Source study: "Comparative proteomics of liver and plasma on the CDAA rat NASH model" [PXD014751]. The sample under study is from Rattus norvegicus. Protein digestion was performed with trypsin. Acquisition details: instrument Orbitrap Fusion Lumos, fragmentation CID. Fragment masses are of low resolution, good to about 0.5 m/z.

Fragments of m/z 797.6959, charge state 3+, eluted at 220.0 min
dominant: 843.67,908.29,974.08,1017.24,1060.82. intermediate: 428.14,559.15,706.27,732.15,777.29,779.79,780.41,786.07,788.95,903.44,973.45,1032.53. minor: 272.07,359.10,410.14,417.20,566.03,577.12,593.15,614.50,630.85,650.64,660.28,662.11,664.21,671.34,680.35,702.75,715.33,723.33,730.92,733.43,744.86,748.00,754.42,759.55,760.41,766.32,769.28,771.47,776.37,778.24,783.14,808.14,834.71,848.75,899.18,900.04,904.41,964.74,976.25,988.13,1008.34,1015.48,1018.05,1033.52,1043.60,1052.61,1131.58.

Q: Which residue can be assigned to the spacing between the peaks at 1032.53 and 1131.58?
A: The gap is 99.05, which matches valine (V), residue mass 99.07.

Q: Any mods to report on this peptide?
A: Yes. Modification list: acetylation on the N-terminus and carbamidomethylation on C11.

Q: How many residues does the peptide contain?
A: Number of residues: 21.

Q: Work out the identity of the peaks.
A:
417.20	y3
660.28	y5
903.44	y7
1032.53	y8
1131.58	y9
702.75	y11^2
759.55	y12^2
808.14	y13^2
843.67	y14^2
908.29	y15^2
973.45	y16^2
1017.24	y17^2
1060.82	y18^2
272.07	b3
359.10	b4
706.27	b7
777.29	b8
630.85	b12^2
680.35	b13^2
744.86	b14^2
428.14	b5-H2O
559.15	b6-H2O
671.34	b13-H2O^2
778.24	b8+i
904.41	y7+i
1033.52	y8+i

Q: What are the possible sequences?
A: [Acetyl]-ASASSMEAPIC[Carbamidomethyl]LVENENEELR 99%

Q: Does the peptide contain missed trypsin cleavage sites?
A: Missed sites: 0.

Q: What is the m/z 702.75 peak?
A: What appears at m/z 702.75 is y11^2, namely the last 11 residues (CLVENENEELR), charge 2+.

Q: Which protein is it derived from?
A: RCG28487 (Gbp7, A6HW64), residues 2 to 22.

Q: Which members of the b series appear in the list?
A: b3, b4, b7, b8, b12, b13 and b14.